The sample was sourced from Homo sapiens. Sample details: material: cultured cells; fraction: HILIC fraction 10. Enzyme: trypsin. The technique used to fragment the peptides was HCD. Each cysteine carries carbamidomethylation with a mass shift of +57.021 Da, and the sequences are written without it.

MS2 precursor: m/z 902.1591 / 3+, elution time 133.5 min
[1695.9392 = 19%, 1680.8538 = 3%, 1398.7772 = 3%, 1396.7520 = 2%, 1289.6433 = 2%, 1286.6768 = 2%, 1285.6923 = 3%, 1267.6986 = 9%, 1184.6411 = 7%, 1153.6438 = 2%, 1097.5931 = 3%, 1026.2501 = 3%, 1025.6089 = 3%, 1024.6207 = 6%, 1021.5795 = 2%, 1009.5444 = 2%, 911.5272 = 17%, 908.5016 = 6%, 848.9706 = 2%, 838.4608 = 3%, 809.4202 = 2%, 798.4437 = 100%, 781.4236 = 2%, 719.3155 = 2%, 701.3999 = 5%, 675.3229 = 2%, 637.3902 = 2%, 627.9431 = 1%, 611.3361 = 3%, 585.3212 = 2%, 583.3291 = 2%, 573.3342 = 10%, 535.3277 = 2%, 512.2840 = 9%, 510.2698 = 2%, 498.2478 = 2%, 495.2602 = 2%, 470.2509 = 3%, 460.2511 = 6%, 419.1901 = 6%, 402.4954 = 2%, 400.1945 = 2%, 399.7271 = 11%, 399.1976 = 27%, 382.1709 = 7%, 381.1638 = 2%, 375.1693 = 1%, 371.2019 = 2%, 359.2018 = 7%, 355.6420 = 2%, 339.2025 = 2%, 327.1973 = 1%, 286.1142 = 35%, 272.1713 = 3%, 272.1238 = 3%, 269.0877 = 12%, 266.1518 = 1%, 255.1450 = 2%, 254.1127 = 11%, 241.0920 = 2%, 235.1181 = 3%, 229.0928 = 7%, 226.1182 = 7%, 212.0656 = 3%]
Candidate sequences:
  [Carbamyl]-QGGLLVNFHPSILTCLLPQLTSPR (0.99)
Elemental formula: C121H198N34O34S
Matched intensity: 79%
Cleavages seen: 16 of 23
Source protein: Cullin-associated NEDD8-dissociated protein 1 (CAND1, Q86VP6)
Neutral mass: 2703.455 Da
Residues whose order the peaks leave open: Q1-G2, V6-H9, P10-I12, P23-R24
Ion assignments:
  272.1713 y2
  359.2018 y3
  460.2511 y4
  573.3342 y5
  701.3999 y6
  798.4437 y7
  399.7271 y7(2+)
  911.5272 y8
  1024.6207 y9
  1184.6411 y10
  1285.6923 y11
  1398.7772 y12
  1695.9392 y15
  1153.6438 y20(2+)
  229.0928 b2
  286.1142 b3
  399.1976 b4
  512.2840 b5
  1680.8538 b15
  255.1450 y2-NH3
  781.4236 y7-NH3
  908.5016 y16-NH3(2+)
  212.0656 b2-NH3
  269.0877 b3-NH3
  382.1709 b4-NH3
  495.2602 b5-NH3
  371.2019 a4
  226.1182 PQ internal
  235.1181 HP internal
  339.2025 LPQ internal
  375.1693 LTC internal
  498.2478 VNFH internal